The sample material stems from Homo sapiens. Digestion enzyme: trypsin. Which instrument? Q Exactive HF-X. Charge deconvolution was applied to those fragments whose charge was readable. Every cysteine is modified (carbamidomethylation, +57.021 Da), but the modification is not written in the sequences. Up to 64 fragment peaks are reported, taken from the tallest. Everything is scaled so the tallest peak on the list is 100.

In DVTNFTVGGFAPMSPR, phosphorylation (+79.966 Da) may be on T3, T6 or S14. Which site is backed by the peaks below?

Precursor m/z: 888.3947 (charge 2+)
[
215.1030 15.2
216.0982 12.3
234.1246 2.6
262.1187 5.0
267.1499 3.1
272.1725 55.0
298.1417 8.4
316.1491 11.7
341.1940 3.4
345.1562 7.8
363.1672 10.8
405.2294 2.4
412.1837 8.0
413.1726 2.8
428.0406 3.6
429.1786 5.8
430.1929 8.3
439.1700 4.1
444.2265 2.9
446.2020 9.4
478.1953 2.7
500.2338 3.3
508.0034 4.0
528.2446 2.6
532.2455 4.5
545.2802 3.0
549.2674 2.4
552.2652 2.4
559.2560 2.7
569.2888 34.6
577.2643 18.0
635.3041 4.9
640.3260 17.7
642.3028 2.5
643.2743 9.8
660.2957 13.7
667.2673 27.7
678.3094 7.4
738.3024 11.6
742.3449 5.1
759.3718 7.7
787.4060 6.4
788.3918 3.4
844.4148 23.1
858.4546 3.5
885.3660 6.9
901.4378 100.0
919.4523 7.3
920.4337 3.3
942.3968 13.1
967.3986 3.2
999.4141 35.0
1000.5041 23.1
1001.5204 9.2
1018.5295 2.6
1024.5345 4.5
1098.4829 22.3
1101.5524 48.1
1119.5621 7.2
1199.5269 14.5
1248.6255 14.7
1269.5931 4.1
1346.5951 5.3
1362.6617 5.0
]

The site that agrees with y5 at 667.2673, y9 at 999.4141 and y10 at 1098.4829 is S14 and not T6. Ion evidence (y5 at 667.2673, y9 at 999.4141 and y10 at 1098.4829) fits S14, not T3. The site of modification is S14; the peptide is DVTNFTVGGFAPMS[+79.9663]PR.

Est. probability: 99%
Peaks accounted for:
215.1030 b2
216.0982 internal-TN
234.1246 internal-NF-CO
262.1187 internal-NF
272.1725 y2
298.1417 b3-H2O
316.1491 b3
341.1940 y3-H3PO4
345.1562 internal-TNF-H2O
363.1672 internal-TNF
412.1837 b4-H2O
413.1726 b4-NH3
430.1929 b4
439.1700 y3
549.2674 a5
559.2560 b5-H2O
569.2888 y5-H3PO4
577.2643 b5
640.3260 y6-H3PO4
660.2957 b6-H2O
667.2673 y5
678.3094 b6
738.3024 y6
759.3718 b7-H2O
787.4060 y7-H3PO4
844.4148 y8-H3PO4
885.3660 y7
901.4378 y9-H3PO4
942.3968 y8
999.4141 y9
1000.5041 y10-H3PO4
1098.4829 y10
1101.5524 y11-H3PO4
1199.5269 y11
1248.6255 y12-H3PO4
1346.5951 y12
1362.6617 y13-H3PO4